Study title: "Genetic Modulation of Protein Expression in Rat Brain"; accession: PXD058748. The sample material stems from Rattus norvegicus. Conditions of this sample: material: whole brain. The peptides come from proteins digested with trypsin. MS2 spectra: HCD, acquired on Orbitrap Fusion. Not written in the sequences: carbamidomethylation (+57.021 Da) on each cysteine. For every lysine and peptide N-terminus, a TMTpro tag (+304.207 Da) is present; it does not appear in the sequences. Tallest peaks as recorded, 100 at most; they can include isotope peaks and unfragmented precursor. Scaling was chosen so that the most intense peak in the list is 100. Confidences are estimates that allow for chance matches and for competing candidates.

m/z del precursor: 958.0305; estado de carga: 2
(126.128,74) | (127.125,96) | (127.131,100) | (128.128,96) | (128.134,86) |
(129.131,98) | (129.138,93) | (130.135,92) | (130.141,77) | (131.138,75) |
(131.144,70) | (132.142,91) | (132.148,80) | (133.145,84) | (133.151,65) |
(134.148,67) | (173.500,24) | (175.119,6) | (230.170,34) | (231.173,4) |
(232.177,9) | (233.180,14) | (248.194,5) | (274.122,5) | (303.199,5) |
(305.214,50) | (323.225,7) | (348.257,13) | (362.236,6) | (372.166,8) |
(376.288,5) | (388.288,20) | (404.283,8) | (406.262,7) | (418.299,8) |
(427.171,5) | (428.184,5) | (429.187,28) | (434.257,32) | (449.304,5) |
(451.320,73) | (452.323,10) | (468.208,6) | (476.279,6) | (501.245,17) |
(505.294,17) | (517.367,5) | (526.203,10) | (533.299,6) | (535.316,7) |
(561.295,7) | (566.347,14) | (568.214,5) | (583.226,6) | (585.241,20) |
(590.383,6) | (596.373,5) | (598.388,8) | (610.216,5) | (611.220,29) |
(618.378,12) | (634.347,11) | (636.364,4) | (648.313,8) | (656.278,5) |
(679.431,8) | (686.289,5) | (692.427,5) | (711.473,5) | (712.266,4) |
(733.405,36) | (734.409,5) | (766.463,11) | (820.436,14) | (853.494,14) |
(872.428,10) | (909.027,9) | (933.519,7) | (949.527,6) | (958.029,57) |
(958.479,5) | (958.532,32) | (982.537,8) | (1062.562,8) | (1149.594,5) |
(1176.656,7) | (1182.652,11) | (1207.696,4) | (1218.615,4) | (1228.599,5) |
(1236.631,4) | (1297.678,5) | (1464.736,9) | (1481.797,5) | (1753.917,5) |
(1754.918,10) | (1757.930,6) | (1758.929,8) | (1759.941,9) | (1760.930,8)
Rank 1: EALDSLESSLDK
ID confidence: firm
Mods: only the fixed ones
Chemical formula: C70[13C]14H141N15[15N]4O30
Calculated monoisotopic mass: 1914.0443 Da
Mass error: +1.1 ppm
Explained intensity: 78%
Bond coverage: 11 of 11
Neutral mass: 1914.046 Da
Stretches of unproven order: none
Peaks accounted for: 127.131 tag reporter; 129.131 tag reporter; 128.128 tag reporter; 127.125 tag reporter; 129.138 tag reporter; 130.135 tag reporter; 132.142 tag reporter; 128.134 tag reporter; 133.145 tag reporter; 132.148 tag reporter; 130.141 tag reporter; 131.138 tag reporter; 126.128 tag reporter; 451.320 y1; 131.144 tag reporter; 134.148 tag reporter; 133.151 tag reporter; 958.029 parent 2+; 305.214 whole tag; 733.405 b4; 434.257 b1; 958.532 parent 2+ 13C; 505.294 b2; 566.347 y2; 820.436 b5; 853.494 y5; 618.378 b3; 1182.652 y8; 766.463 y4; 452.323 y1 13C; 1464.736 b11; 1062.562 b7; 679.431 y3; 982.537 y6; 406.262 a1; 933.519 b6; 590.383 a3; 734.409 b4 13C; 1297.678 y9; 1149.594 b8; 1481.797 y11; 1218.615 b9-H2O; 1236.631 b9